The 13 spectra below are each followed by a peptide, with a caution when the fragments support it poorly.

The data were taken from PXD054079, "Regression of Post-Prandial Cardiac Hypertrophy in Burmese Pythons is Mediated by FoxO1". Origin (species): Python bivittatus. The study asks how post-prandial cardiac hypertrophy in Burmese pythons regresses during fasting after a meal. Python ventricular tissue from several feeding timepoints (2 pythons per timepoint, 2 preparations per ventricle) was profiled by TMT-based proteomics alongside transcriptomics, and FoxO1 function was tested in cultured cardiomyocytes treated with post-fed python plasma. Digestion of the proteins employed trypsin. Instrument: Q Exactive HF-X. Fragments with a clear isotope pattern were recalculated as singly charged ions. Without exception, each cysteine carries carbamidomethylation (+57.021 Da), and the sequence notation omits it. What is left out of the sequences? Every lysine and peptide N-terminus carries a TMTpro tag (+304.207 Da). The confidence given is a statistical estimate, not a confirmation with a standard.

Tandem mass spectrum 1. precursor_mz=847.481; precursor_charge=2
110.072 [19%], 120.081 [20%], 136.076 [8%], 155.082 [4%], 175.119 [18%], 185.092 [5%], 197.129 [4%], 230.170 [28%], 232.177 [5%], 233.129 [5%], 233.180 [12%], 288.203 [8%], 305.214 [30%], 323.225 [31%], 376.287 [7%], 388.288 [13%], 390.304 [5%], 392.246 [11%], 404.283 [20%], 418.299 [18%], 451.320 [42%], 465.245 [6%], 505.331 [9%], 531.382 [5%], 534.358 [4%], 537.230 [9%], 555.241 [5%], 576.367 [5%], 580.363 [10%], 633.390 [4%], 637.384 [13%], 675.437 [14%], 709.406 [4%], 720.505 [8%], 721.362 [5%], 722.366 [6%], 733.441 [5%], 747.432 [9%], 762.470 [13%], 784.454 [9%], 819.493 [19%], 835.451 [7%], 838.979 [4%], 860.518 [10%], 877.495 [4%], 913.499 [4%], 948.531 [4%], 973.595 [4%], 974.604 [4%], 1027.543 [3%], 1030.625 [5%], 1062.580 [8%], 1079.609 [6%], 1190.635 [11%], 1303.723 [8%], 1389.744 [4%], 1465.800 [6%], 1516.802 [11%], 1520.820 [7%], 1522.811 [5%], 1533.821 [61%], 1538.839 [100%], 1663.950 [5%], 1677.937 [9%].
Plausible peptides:
#1 SLQNLLGPSSAFR (confidence 0.90)
Molecular formula: C69[13C]7H125N19[15N]2O22
Precursor neutral mass: 1692.947 Da
Annotated peaks:
110.072 [19%] none, 120.081 [20%] imm F, 136.076 [8%] none, 155.082 [4%] none, 175.119 [18%] y1, 185.092 [5%] none, 197.129 [4%] none, 230.170 [28%] none, 232.177 [5%] none, 233.129 [5%] none, 233.180 [12%] none, 288.203 [8%] none, 305.214 [30%] intact tag, 323.225 [31%] none, 376.287 [7%] none, 388.288 [13%] none, 390.304 [5%] none, 392.246 [11%] b1, 404.283 [20%] none, 418.299 [18%] none, 451.320 [42%] none, 465.245 [6%] none, 505.331 [9%] b2, 531.382 [5%] none, 534.358 [4%] none, 537.230 [9%] none, 555.241 [5%] none, 576.367 [5%] none, 580.363 [10%] none, 633.390 [4%] b3, 637.384 [13%] none, 675.437 [14%] none, 709.406 [4%] none, 720.505 [8%] none, 721.362 [5%] y7, 722.366 [6%] none, 733.441 [5%] none, 747.432 [9%] b4, 762.470 [13%] none, 784.454 [9%] none, 819.493 [19%] none, 835.451 [7%] none, 838.979 [4%] none, 860.518 [10%] b5, 877.495 [4%] none, 913.499 [4%] none, 948.531 [4%] none, 973.595 [4%] b6, 974.604 [4%] none, 1027.543 [3%] none, 1030.625 [5%] b7, 1062.580 [8%] none, 1079.609 [6%] none, 1190.635 [11%] none, 1303.723 [8%] none, 1389.744 [4%] none, 1465.800 [6%] none, 1516.802 [11%] none, 1520.820 [7%] none, 1522.811 [5%] none, 1533.821 [61%] none, 1538.839 [100%] none, 1663.950 [5%] none, 1677.937 [9%] none.

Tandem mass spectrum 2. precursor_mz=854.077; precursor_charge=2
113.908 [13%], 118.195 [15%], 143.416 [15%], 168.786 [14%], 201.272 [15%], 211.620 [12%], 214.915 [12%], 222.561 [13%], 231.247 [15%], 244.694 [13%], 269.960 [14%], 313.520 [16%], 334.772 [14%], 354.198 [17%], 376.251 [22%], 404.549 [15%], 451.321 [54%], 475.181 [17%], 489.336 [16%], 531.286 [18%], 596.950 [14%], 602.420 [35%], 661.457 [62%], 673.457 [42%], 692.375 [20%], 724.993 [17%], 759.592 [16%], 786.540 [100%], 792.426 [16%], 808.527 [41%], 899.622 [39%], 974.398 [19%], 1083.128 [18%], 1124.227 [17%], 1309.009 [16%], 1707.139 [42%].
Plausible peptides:
#1 ALLALIFPLK (confidence 0.98)
Molecular formula: C72[13C]14H145N13[15N]4O17
Precursor neutral mass: 1706.139 Da
Annotated peaks:
113.908 [13%] none, 118.195 [15%] none, 143.416 [15%] none, 168.786 [14%] none, 201.272 [15%] none, 211.620 [12%] none, 214.915 [12%] none, 222.561 [13%] none, 231.247 [15%] none, 244.694 [13%] none, 269.960 [14%] none, 313.520 [16%] none, 334.772 [14%] none, 354.198 [17%] none, 376.251 [22%] b1, 404.549 [15%] none, 451.321 [54%] y1, 475.181 [17%] none, 489.336 [16%] b2, 531.286 [18%] none, 596.950 [14%] none, 602.420 [35%] b3, 661.457 [62%] y3, 673.457 [42%] b4, 692.375 [20%] none, 724.993 [17%] none, 759.592 [16%] none, 786.540 [100%] b5, 792.426 [16%] none, 808.527 [41%] y4, 899.622 [39%] b6, 974.398 [19%] none, 1083.128 [18%] none, 1124.227 [17%] none, 1309.009 [16%] none, 1707.139 [42%] p.

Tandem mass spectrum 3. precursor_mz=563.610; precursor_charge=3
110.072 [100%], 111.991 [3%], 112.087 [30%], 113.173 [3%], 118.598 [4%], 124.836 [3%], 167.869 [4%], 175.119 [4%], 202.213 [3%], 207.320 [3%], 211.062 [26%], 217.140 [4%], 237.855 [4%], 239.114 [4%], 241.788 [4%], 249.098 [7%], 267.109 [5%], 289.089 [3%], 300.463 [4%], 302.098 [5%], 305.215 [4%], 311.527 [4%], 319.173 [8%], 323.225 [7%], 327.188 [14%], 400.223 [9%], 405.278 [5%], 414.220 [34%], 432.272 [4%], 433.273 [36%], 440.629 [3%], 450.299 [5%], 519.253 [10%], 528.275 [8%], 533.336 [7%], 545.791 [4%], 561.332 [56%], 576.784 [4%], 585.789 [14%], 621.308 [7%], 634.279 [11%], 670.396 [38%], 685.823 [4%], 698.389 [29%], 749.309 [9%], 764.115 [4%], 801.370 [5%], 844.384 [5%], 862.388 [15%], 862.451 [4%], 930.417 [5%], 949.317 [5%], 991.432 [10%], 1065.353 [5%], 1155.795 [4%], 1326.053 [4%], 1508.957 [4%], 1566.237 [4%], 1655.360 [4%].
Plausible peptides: none found
Precursor neutral mass: 1687.808 Da

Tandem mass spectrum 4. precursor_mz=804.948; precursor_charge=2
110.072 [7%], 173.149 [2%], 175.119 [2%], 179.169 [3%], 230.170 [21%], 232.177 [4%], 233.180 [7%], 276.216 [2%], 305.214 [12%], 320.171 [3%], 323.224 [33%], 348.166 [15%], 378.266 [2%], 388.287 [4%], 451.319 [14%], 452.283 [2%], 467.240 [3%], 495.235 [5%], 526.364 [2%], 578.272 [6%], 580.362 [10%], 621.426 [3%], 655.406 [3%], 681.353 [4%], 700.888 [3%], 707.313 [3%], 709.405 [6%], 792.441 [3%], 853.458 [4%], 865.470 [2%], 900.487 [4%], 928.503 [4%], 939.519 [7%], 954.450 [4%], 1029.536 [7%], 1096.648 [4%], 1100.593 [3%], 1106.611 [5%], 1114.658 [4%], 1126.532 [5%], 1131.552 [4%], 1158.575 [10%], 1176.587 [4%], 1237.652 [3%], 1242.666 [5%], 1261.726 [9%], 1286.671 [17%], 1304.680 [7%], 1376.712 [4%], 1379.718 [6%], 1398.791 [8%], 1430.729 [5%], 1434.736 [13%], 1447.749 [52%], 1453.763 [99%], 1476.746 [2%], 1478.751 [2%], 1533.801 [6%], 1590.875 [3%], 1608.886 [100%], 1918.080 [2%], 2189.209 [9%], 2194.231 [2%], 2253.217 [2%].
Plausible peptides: unidentified
Precursor neutral mass: 1607.881 Da

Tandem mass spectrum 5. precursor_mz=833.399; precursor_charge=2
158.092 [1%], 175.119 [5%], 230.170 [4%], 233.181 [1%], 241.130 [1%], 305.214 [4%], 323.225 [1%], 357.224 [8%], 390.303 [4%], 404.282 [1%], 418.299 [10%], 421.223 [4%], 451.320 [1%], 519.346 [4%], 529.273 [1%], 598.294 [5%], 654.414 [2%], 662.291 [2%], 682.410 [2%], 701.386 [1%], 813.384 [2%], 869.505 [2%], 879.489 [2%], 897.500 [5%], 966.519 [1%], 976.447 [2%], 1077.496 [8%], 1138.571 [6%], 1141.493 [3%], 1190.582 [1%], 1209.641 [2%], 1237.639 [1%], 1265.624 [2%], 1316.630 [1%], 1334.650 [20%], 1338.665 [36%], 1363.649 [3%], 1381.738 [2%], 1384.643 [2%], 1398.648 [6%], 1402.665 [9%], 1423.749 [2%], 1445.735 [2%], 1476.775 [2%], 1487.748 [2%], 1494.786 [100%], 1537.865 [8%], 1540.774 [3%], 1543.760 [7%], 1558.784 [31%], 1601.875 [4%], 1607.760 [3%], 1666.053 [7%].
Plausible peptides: unknown
Precursor neutral mass: 1664.783 Da

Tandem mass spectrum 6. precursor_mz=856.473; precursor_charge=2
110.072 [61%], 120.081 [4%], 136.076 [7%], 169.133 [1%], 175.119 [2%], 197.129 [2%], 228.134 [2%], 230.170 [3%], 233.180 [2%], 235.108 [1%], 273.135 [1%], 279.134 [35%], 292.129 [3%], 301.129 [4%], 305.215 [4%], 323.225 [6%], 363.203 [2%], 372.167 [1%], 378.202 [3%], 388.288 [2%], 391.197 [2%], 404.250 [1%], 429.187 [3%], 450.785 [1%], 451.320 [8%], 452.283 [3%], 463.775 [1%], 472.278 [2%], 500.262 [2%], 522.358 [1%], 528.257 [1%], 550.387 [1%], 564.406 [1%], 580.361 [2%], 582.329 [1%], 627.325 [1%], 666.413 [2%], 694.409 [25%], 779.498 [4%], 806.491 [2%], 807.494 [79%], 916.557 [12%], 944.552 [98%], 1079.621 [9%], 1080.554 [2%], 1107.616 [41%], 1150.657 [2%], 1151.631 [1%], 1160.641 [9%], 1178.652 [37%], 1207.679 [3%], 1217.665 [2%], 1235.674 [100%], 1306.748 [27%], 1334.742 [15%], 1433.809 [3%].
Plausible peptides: unknown
Precursor neutral mass: 1710.931 Da

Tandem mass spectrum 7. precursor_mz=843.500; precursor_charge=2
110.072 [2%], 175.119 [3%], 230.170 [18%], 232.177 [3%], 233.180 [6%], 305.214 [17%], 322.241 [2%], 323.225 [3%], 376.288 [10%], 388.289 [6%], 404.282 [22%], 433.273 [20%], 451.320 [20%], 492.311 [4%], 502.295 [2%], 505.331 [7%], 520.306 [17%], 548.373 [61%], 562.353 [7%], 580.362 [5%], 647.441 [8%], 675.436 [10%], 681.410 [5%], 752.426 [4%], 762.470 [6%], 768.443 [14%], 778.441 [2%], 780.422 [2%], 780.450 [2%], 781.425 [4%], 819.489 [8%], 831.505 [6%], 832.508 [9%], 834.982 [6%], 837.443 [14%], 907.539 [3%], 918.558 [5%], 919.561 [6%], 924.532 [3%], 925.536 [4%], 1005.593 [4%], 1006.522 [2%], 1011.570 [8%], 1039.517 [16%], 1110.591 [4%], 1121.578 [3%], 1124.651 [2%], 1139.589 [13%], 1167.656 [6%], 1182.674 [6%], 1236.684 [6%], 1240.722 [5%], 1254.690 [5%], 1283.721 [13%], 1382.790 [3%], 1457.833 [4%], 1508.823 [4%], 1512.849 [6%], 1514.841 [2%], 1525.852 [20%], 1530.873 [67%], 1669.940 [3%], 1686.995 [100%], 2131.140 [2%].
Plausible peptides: unidentified
Precursor neutral mass: 1684.985 Da

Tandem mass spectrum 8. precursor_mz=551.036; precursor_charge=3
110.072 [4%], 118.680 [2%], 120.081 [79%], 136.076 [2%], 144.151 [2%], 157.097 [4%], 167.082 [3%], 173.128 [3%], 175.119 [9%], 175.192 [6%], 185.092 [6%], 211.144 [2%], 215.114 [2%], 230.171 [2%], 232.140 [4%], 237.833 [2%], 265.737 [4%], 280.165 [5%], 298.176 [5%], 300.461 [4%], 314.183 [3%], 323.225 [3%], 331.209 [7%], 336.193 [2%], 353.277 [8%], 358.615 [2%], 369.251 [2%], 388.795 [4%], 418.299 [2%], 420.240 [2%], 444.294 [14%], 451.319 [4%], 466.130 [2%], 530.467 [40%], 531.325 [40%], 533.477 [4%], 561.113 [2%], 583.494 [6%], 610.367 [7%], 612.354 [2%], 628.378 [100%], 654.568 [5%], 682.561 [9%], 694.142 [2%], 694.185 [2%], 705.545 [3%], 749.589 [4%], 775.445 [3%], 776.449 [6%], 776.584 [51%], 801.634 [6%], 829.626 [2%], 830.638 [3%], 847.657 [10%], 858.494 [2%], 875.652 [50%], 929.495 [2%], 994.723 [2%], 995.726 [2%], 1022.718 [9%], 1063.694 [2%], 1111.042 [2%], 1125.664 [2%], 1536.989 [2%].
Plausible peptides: not identified
Precursor neutral mass: 1650.086 Da

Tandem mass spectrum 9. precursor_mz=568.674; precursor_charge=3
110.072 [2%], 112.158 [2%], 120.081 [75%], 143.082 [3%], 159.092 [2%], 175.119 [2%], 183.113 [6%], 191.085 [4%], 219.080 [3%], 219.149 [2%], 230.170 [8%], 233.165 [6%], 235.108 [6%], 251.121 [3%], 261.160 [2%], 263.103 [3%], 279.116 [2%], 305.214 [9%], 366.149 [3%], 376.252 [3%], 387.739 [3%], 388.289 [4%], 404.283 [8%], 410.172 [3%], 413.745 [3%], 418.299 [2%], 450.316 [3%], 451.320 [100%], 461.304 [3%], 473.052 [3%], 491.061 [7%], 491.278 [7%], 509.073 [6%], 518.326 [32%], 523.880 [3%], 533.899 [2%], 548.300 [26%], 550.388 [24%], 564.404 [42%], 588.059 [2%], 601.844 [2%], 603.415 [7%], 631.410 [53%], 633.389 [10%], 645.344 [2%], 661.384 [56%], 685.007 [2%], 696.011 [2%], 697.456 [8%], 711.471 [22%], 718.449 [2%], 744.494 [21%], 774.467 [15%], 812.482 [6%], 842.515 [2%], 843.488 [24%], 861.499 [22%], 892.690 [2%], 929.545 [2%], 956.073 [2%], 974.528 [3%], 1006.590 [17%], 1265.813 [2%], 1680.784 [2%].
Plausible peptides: no peptide assigned
Precursor neutral mass: 1703.000 Da

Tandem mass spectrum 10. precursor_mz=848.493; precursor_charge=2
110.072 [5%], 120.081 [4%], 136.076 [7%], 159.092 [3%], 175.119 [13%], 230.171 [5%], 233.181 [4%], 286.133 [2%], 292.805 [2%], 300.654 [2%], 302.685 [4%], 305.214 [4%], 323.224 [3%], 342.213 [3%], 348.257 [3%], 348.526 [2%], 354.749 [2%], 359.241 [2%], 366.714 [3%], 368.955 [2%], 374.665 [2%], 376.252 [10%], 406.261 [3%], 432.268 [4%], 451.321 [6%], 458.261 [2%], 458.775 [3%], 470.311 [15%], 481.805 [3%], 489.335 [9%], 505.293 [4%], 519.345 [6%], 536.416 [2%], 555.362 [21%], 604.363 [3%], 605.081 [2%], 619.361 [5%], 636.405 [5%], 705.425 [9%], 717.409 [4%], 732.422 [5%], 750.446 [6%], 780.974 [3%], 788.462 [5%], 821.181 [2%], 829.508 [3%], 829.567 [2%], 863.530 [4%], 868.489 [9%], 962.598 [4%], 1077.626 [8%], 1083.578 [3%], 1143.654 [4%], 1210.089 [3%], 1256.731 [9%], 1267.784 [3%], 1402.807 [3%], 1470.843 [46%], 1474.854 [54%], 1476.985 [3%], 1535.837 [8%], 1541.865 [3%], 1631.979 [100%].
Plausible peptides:
#1 ALFNLVDM[Oxidation]IALR (confidence 0.98)
Molecular formula: C71[13C]7H131N17[15N]2O20S
Precursor neutral mass: 1694.971 Da
Annotated peaks:
110.072 [5%] none, 120.081 [4%] imm F, 136.076 [7%] none, 159.092 [3%] none, 175.119 [13%] y1, 230.171 [5%] none, 233.181 [4%] none, 286.133 [2%] none, 292.805 [2%] none, 300.654 [2%] none, 302.685 [4%] none, 305.214 [4%] intact tag, 323.224 [3%] none, 342.213 [3%] y3-NH3, 348.257 [3%] a1, 348.526 [2%] none, 354.749 [2%] none, 359.241 [2%] y3, 366.714 [3%] none, 368.955 [2%] none, 374.665 [2%] none, 376.252 [10%] b1, 406.261 [3%] none, 432.268 [4%] none, 451.321 [6%] none, 458.261 [2%] none, 458.775 [3%] none, 470.311 [15%] none, 481.805 [3%] none, 489.335 [9%] b2, 505.293 [4%] none, 519.345 [6%] none, 536.416 [2%] none, 555.362 [21%] y5-CH4SO, 604.363 [3%] none, 605.081 [2%] none, 619.361 [5%] y5, 636.405 [5%] b3, 705.425 [9%] none, 717.409 [4%] none, 732.422 [5%] none, 750.446 [6%] b4, 780.974 [3%] none, 788.462 [5%] none, 821.181 [2%] none, 829.508 [3%] none, 829.567 [2%] none, 863.530 [4%] b5, 868.489 [9%] none, 962.598 [4%] b6, 1077.626 [8%] b7, 1083.578 [3%] none, 1143.654 [4%] y10-CH4SO, 1210.089 [3%] none, 1256.731 [9%] y11-CH4SO, 1267.784 [3%] none, 1402.807 [3%] none, 1470.843 [46%] none, 1474.854 [54%] none, 1476.985 [3%] none, 1535.837 [8%] none, 1541.865 [3%] none, 1631.979 [100%] none.

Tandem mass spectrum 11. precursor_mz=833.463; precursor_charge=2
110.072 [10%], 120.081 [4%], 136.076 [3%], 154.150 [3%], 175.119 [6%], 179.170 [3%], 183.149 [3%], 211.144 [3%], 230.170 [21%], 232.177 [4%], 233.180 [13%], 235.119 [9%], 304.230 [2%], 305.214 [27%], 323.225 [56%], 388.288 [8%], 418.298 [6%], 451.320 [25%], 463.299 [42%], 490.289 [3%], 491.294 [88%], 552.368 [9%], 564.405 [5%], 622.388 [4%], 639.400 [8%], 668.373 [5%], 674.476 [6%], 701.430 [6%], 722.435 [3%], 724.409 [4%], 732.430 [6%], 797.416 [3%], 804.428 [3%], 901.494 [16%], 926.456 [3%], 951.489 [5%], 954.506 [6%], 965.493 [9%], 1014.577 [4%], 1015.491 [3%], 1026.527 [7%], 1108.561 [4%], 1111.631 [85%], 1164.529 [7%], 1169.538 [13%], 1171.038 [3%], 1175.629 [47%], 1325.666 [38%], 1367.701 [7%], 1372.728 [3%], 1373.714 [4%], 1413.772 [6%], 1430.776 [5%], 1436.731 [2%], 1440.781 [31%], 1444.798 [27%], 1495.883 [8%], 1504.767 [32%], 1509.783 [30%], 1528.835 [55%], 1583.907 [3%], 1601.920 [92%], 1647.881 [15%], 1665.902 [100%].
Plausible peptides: unidentified
Precursor neutral mass: 1664.911 Da

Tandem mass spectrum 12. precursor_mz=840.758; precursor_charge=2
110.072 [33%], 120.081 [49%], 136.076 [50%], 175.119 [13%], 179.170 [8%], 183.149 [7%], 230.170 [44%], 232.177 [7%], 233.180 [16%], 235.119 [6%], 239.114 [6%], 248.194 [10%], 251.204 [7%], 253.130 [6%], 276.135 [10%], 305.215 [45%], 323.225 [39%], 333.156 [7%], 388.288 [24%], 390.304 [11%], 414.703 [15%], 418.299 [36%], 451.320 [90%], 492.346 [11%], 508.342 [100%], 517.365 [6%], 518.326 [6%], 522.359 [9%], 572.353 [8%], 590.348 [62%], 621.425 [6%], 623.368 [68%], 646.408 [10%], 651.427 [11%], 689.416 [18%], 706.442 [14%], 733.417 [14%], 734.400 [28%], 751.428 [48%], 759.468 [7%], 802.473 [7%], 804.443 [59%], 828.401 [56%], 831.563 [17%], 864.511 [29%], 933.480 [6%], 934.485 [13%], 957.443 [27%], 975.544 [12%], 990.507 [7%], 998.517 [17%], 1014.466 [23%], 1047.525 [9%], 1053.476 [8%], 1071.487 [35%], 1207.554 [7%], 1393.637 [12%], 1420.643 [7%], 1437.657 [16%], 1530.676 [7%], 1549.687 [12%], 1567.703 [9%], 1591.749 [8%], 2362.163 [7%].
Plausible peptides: not identified
Precursor neutral mass: 1679.501 Da

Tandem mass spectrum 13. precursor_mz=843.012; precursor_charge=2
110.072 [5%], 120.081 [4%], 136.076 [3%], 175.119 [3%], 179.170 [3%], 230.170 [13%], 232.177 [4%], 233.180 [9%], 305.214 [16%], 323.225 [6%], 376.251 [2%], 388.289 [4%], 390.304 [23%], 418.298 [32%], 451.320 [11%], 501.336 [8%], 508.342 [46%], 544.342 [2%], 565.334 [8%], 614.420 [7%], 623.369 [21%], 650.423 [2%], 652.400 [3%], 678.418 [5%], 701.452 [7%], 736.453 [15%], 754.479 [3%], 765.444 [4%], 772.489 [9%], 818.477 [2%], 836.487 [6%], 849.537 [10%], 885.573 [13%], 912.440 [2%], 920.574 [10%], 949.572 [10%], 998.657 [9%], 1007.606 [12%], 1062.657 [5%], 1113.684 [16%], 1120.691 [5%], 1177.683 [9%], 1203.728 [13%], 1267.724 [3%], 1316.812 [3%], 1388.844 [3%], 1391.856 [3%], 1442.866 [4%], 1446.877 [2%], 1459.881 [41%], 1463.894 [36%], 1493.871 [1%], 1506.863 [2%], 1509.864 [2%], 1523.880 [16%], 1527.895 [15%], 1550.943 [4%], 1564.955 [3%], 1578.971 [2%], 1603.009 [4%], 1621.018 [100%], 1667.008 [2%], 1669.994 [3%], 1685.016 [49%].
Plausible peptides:
#1 IM[Oxidation]LSALIDGK (confidence 0.99)
Molecular formula: C63[13C]14H135N13[15N]4O21S
Precursor neutral mass: 1684.009 Da
Annotated peaks:
110.072 [5%] none, 120.081 [4%] none, 136.076 [3%] none, 175.119 [3%] none, 179.170 [3%] none, 230.170 [13%] none, 232.177 [4%] none, 233.180 [9%] none, 305.214 [16%] intact tag, 323.225 [6%] none, 376.251 [2%] none, 388.289 [4%] none, 390.304 [23%] a1, 418.298 [32%] b1, 451.320 [11%] y1, 501.336 [8%] b2-CH4SO, 508.342 [46%] y2, 544.342 [2%] none, 565.334 [8%] b2, 614.420 [7%] b3-CH4SO, 623.369 [21%] y3, 650.423 [2%] a3, 652.400 [3%] none, 678.418 [5%] b3, 701.452 [7%] b4-CH4SO, 736.453 [15%] y4, 754.479 [3%] none, 765.444 [4%] b4, 772.489 [9%] b5-CH4SO, 818.477 [2%] b5-H2O, 836.487 [6%] b5, 849.537 [10%] y5, 885.573 [13%] b6-CH4SO, 912.440 [2%] none, 920.574 [10%] y6, 949.572 [10%] b6, 998.657 [9%] b7-CH4SO, 1007.606 [12%] y7, 1062.657 [5%] b7, 1113.684 [16%] b8-CH4SO, 1120.691 [5%] y8, 1177.683 [9%] b8, 1203.728 [13%] y9-CH4SO, 1267.724 [3%] y9, 1316.812 [3%] none, 1388.844 [3%] none, 1391.856 [3%] none, 1442.866 [4%] none, 1446.877 [2%] none, 1459.881 [41%] none, 1463.894 [36%] none, 1493.871 [1%] none, 1506.863 [2%] none, 1509.864 [2%] none, 1523.880 [16%] none, 1527.895 [15%] none, 1550.943 [4%] none, 1564.955 [3%] none, 1578.971 [2%] none, 1603.009 [4%] none, 1621.018 [100%] none, 1667.008 [2%] none, 1669.994 [3%] none, 1685.016 [49%] p.